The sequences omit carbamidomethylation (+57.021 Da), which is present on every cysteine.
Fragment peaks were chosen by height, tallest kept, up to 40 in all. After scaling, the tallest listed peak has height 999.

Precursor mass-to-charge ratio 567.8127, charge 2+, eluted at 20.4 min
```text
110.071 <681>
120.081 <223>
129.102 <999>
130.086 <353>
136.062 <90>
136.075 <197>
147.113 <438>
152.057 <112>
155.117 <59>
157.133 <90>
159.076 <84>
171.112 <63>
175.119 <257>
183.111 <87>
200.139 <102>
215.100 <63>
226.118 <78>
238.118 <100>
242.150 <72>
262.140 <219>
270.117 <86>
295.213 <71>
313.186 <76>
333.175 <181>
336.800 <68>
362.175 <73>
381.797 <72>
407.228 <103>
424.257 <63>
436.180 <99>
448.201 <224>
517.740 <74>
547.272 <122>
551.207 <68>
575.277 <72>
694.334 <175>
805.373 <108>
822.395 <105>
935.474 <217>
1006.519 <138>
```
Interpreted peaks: 147.113 [y(1)] | 262.140 [y(2)] | 333.175 [y(3)] | 448.201 [y(4)] | 547.272 [y(5)] | 694.334 [y(6)] | 822.395 [y(7)] | 935.474 [y(8)] | 1006.519 [y(9)] | 200.139 [b(2)] | 129.102 [y(1)-H2O] | 130.086 [y(1)-NH3] | 805.373 [y(7)-NH3] | 183.111 [b(2)-NH3] | 295.213 [b(3)-H2O] | 424.257 [b(4)-NH3] | 215.100 [int(VD)] | 242.150 [int(LQ)] | 313.186 [int(ALQ)] | 120.081 [immonium F]
Plausible peptides:
#1 KALQFVDADK, 99%
Calculated monoisotopic mass: 1133.6081 Da
Share of listed intensity explained: 61%
Observed mass: 1133.611 Da
Order taken from the database: none

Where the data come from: Protein cleavage by trypsin. Data were collected with HCD fragmentation on Q Exactive.